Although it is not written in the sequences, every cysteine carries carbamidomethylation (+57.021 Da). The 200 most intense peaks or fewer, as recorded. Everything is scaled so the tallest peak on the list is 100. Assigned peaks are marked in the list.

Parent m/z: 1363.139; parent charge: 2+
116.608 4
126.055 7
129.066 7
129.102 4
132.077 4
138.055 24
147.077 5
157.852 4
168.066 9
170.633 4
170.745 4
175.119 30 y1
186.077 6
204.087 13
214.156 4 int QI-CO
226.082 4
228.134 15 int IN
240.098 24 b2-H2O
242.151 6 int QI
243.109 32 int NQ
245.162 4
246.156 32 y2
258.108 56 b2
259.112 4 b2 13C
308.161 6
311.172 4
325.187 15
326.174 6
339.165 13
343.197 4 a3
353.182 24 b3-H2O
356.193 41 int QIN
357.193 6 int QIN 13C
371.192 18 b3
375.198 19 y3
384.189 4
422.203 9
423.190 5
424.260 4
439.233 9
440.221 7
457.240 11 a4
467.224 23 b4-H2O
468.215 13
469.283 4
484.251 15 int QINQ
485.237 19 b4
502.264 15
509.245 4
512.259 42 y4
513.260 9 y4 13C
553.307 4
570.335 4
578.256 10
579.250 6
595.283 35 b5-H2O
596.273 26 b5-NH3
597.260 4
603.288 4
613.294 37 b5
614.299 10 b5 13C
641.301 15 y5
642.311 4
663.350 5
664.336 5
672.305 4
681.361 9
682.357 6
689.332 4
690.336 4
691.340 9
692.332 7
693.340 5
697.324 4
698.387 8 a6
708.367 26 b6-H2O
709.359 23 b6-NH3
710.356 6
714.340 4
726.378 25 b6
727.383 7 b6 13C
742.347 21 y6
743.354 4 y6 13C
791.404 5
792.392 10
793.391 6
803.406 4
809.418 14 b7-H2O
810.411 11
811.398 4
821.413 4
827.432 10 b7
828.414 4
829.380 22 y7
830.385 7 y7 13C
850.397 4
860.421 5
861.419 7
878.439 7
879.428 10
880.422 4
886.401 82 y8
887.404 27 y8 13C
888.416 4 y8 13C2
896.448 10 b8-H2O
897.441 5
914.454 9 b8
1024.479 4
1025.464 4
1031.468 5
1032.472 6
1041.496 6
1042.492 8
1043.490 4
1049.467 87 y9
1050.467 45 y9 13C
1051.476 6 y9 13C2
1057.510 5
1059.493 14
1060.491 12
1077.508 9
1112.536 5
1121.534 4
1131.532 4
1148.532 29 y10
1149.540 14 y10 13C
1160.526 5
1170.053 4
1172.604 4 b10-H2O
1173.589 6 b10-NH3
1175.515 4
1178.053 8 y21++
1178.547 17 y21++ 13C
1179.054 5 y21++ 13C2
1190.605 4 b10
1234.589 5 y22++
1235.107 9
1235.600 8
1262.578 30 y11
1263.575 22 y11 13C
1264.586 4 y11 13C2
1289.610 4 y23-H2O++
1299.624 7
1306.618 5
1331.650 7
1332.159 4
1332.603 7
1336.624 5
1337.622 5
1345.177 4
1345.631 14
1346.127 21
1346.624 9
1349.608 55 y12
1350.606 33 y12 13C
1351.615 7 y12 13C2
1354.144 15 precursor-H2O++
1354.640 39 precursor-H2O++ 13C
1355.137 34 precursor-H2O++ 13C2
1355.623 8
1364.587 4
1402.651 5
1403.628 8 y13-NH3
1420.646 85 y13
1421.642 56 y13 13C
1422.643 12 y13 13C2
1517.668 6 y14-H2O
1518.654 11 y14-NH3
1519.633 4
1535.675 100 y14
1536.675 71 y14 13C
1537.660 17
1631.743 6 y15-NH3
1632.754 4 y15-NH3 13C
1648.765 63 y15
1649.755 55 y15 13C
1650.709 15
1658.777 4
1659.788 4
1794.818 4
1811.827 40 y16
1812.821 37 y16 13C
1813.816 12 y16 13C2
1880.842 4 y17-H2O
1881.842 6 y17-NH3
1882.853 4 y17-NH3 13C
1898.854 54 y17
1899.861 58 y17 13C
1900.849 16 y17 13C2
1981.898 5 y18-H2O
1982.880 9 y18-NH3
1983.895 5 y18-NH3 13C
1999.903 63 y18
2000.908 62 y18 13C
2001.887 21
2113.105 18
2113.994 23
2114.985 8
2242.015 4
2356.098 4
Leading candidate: EQINQLTSYIDASNVYGSTEHEAR
Est. probability: 99%
Mods: none | Chemical formula: C115H177N33O44 | Intensity explained: 74% | Bonds covered: 22 of 23 | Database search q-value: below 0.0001 | From protein: Peroxidasin homolog (PXDN, Q92626) | Species: Homo sapiens | Measured neutral mass: 2724.263 Da | Residues whose order the peaks leave open: E1-Q2

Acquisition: The biological material was derived from Homo sapiens. Experimental condition: material: integrin adhesion complexes from keratinocytes; time: 72 h culture; extract: DTBP-crosslinked integrin adhesion complex isolation, in-gel trypsin digestion. Digestion: trypsin. The instrument in this experiment was Q Exactive HF.